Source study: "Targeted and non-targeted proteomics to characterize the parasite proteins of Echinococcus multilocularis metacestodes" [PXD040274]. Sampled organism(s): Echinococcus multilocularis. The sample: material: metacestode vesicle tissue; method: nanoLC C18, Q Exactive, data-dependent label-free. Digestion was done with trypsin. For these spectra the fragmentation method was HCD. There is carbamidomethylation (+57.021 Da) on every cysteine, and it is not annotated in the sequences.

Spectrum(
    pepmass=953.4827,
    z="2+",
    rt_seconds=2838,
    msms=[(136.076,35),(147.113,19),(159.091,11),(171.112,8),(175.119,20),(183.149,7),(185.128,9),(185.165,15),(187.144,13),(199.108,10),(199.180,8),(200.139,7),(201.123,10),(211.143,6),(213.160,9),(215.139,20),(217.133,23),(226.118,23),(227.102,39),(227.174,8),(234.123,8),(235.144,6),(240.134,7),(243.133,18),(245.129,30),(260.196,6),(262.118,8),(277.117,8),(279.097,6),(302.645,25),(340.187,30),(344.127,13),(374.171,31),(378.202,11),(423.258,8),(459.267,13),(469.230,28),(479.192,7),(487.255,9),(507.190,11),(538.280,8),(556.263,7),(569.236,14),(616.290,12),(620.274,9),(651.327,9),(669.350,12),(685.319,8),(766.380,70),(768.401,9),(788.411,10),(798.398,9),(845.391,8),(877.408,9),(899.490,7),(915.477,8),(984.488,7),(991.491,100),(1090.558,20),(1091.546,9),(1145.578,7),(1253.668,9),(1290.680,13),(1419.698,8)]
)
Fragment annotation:
136.08,Y immonium
147.11,y1
185.17,internal LV-CO
199.11,internal PE-CO
201.12,internal SL
213.16,internal LV
215.14,internal EL-CO
217.13,a2
226.12,internal PQ
227.10,internal PE
243.13,internal EL
245.13,b2
260.20,y2
279.10,internal DY
340.19,internal PEL
344.13,internal PMD
374.17,b3
423.26,y3
469.23,internal PELE
487.26,b4
507.19,internal PMDY
538.28,y4
556.26,internal PELES
569.24,internal PQPMD
616.29,b5
620.27,internal PMDYL
685.32,b6-H2O
766.38,y6
798.40,b7-H2O
877.41,y7-NH3
915.48,b8
991.49,y8
1090.56,y9
1290.68,y11
1419.70,y12
Peptide: FPELESLVPQPMDYLK
How sure: high
Other candidates: none
Modifications: none
Chemical formula: C89H136N18O26S
Calculated monoisotopic mass: 1904.9594 Da
Cleavages seen: 11 of 15
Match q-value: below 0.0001
From protein: U4/U6 small nuclear ribonucleoprotein Prp31 (EmuJ_001076000, A0A068YIE0)
Taxon: Echinococcus multilocularis
Observed mass: 1904.951 Da